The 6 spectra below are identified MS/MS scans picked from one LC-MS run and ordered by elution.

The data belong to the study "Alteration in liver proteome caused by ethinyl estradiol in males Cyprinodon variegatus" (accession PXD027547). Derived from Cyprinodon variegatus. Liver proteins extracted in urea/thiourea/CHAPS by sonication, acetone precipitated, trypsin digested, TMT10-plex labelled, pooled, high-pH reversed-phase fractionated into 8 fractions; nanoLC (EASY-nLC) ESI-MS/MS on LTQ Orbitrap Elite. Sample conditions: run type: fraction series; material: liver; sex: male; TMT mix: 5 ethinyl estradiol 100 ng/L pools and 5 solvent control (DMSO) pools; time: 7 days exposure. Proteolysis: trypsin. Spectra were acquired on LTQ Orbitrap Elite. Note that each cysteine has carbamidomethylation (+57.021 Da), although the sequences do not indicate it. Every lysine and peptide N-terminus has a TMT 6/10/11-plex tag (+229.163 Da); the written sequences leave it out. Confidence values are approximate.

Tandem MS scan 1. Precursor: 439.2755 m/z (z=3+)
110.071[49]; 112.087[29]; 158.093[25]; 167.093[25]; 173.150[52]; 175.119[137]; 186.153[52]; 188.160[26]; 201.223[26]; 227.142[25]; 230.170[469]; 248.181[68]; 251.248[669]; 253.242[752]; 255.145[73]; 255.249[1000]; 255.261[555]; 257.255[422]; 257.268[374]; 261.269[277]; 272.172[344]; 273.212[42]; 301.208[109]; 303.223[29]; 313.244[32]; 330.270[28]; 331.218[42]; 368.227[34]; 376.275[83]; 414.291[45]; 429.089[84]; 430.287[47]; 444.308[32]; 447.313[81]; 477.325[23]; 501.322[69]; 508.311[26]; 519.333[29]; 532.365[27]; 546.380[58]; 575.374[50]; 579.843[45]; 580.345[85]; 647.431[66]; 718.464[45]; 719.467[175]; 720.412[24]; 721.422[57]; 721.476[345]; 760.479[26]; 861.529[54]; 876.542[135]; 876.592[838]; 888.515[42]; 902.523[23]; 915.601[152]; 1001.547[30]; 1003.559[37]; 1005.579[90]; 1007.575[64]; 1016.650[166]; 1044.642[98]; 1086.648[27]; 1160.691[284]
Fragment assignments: 112.087 is imm. R-NH3, 158.093 is y1-NH3, 175.119 is y1, 230.170 is cleaved tag, 255.145 is y2-NH3, 272.172 is y2, 273.212 is a1, 301.208 is b1, 414.291 is b2, 501.322 is b3, 508.311 is y7^2+, 902.523 is y6, 915.601 is b5, 1016.650 is a6, 1044.642 is b6
Top candidate: AISGKEPR (fairly confident, 90%)

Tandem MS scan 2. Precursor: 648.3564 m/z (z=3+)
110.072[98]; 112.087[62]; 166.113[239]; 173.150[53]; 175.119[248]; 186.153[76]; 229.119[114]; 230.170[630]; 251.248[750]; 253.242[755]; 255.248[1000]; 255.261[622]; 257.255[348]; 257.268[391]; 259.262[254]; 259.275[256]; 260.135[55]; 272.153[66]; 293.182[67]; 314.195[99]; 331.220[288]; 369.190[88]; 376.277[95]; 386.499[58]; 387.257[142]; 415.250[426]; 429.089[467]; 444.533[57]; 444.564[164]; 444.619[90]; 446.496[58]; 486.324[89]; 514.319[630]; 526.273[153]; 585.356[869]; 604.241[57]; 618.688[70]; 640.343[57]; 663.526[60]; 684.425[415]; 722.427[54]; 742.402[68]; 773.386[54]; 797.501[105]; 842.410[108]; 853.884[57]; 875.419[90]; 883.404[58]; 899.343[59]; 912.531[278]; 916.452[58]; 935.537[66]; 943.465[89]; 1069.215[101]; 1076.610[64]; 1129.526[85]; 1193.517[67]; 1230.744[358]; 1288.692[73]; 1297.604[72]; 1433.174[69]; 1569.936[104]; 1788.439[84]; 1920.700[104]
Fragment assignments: 112.087 is imm. R-NH3, 166.113 is y2^2+, 175.119 is y1, 230.170 is cleaved tag, 272.153 is y4^2+, 314.195 is y2-NH3, 331.220 is y2, 369.190 is int. PDR, 387.257 is a2, 415.250 is b2, 486.324 is a3, 514.319 is b3, 526.273 is y4-NH3, 585.356 is b4, 684.425 is b5, 797.501 is b6, 842.410 is y7-NH3, 912.531 is b7, 943.465 is y8-NH3, 1129.526 is y10-NH3
Top candidate: GQVAVLDATNTTPDRR (confident, 99%)

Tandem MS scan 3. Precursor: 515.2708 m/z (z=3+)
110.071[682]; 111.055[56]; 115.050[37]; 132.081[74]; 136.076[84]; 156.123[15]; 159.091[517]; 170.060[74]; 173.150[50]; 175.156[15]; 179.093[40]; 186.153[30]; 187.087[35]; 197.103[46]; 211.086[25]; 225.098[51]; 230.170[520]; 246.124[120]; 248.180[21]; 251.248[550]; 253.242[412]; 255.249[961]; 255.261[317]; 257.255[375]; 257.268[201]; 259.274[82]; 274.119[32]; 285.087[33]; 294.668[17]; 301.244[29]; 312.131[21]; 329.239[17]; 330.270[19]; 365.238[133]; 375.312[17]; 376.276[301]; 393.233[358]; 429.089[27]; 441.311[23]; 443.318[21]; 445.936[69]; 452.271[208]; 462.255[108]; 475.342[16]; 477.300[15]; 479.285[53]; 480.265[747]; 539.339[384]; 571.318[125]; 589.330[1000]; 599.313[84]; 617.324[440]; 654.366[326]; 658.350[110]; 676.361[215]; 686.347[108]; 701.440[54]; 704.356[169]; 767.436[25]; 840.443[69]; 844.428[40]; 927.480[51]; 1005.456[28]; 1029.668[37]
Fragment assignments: 110.071 is imm. H, 136.076 is imm. Y, 159.091 is imm. W, 197.103 is int. SH-CO, 225.098 is int. SH, 230.170 is cleaved tag, 246.124 is int. SW-CO, 274.119 is int. SW, 312.131 is int. SHS, 365.238 is a1, 376.276 is y1, 393.233 is b1, 452.271 is a2, 462.255 is b2-H2O, 480.265 is b2, 539.339 is y2, 589.330 is a3, 599.313 is b3-H2O, 617.324 is b3, 654.366 is y3, 676.361 is a4, 686.347 is b4-H2O, 704.356 is b4, 840.443 is y4, 927.480 is y5, 1005.456 is b6
Top candidate: YSHSWDYK (confident, 99%)

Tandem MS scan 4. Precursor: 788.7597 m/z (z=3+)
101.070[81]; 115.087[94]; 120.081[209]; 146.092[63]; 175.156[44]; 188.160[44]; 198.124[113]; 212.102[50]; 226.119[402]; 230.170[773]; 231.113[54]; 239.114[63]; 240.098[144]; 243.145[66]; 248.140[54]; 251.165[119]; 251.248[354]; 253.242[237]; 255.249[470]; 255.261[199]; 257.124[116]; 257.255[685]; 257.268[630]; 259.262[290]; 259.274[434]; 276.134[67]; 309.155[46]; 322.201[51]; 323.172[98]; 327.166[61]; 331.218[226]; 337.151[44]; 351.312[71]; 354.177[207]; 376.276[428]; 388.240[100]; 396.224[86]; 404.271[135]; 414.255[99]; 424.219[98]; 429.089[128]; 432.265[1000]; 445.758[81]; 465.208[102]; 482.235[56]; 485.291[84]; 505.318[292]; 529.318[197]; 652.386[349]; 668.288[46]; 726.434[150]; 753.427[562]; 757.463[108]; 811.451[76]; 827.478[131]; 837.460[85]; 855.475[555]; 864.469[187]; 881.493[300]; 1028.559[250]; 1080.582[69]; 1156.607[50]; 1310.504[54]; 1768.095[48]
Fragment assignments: 101.070 is imm. Q, 120.081 is imm. F, 230.170 is cleaved tag, 309.155 is int. PQT-H2O, 323.172 is int. PPQ, 327.166 is int. PQT, 331.218 is b1, 354.177 is int. PQQ, 376.276 is y1, 404.271 is a2, 414.255 is b2-H2O, 424.219 is int. TPPQ, 432.265 is b2, 482.235 is int. PQQQ, 505.318 is y2, 529.318 is b3, 652.386 is y3, 753.427 is y4, 827.478 is a6, 837.460 is b6-H2O, 855.475 is b6, 864.469 is y5-NH3, 881.493 is y5, 1028.559 is y6, 1080.582 is b8
Top candidate: TTPPQTPQQQFQTFEK (confident, 99%)

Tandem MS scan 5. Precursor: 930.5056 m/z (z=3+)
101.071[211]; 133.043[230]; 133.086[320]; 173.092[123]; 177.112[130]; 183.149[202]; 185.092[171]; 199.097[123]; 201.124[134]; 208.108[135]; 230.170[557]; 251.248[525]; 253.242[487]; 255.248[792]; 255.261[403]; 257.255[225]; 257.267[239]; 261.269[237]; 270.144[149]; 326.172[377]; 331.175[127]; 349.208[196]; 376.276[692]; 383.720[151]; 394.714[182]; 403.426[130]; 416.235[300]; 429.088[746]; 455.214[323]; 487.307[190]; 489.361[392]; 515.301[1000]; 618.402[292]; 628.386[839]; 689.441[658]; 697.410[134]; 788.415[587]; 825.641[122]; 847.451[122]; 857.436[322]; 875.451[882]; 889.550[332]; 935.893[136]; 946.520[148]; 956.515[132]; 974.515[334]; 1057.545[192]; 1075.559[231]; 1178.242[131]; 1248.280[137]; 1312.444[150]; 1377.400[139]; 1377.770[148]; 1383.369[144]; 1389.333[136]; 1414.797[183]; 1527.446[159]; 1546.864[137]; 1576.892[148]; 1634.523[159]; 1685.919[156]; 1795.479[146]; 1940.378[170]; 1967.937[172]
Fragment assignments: 101.071 is imm. Q, 133.043 is imm. C(cam), 173.092 is int. TA, 201.124 is int. VT, 230.170 is cleaved tag, 326.172 is int. PLD, 376.276 is y1, 416.235 is b2, 455.214 is int. PLDE, 487.307 is a3, 489.361 is y2, 515.301 is b3, 618.402 is y3, 628.386 is b4, 689.441 is y4, 788.415 is b5, 847.451 is a6, 857.436 is b6-H2O, 875.451 is b6, 889.550 is y6, 946.520 is a7, 956.515 is b7-H2O, 974.515 is b7, 1057.545 is b8-H2O, 1075.559 is b8, 1414.797 is y11
Top candidate: GEVICSVTTAQPLDEASLAELK (confident, 99%)

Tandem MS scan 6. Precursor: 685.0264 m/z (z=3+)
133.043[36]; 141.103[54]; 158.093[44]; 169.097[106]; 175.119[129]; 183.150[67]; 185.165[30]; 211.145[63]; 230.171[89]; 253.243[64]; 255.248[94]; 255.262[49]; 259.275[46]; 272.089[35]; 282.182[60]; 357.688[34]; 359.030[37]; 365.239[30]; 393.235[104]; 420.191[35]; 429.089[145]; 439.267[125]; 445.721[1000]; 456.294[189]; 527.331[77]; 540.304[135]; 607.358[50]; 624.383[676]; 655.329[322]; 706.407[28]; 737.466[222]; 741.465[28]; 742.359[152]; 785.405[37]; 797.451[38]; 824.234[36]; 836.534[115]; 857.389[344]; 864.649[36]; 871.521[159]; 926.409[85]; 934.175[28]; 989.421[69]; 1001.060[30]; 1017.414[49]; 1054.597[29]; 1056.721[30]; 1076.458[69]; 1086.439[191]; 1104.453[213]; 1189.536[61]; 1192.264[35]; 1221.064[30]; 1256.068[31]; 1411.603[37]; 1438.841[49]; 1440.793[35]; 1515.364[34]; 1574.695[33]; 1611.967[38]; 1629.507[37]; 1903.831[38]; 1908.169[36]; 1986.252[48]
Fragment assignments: 133.043 is imm. C(cam), 141.103 is int. PA-CO, 158.093 is y1-NH3, 169.097 is int. PA, 175.119 is y1, 183.150 is int. LP-CO, 211.145 is int. LP, 230.171 is cleaved tag, 282.182 is int. LPA, 365.239 is a1, 393.235 is b1, 439.267 is y4-NH3, 456.294 is y4, 527.331 is y5, 540.304 is b2, 607.358 is y6-NH3, 624.383 is y6, 655.329 is b3, 737.466 is y7, 742.359 is b4, 836.534 is y8, 857.389 is b5, 989.421 is a6, 1017.414 is b6, 1076.458 is a7, 1086.439 is b7-H2O, 1104.453 is b7
Top candidate: YFDSDCSLVLPAPLAR (confident, 99%)